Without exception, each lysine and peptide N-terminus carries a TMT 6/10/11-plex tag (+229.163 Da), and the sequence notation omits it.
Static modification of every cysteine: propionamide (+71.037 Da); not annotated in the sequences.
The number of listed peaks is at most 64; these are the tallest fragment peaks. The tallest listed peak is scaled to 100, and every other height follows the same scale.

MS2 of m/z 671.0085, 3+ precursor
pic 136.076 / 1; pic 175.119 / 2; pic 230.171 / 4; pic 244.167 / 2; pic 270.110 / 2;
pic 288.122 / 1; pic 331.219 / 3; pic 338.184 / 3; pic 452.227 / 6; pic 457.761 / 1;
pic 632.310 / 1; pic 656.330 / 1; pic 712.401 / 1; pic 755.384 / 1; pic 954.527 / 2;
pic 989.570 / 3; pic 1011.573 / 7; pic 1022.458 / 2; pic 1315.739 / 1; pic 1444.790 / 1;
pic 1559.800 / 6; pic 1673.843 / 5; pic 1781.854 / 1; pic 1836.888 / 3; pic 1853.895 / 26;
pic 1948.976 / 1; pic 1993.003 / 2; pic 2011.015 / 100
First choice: GSEEKPTQEN[Deamidated]NYR
Conf.: very likely
Mods: deamidation on N10
Elemental formula: C79[13C]8H137N21[15N]2O31
Theoretical neutral mass: 2010.0060 Da
Precursor mass error: -1.2 ppm
Explained intensity: 70%
Bonds covered: 6 of 12
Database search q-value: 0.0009
Fragment matches: 136.076 is immonium Y; 175.119 is y1; 230.171 is tag ion; 338.184 is y2; 452.227 is y3; 632.310 is b4; 989.570 is b5; 1022.458 is y8; 1315.739 is b8; 1559.800 is b10; 1673.843 is b11; 2011.015 is parent

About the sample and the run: Taxon: Mus musculus. The sample: material: brain myelin; mixed conditions: wild type and FA2H knockout at 6, 13 and 17 months. enzyme=trypsin. Analysis was carried out on LTQ Orbitrap Velos. The peak lists were processed by MaxQuant, which moves fragments of known charge to their 1+ m/z.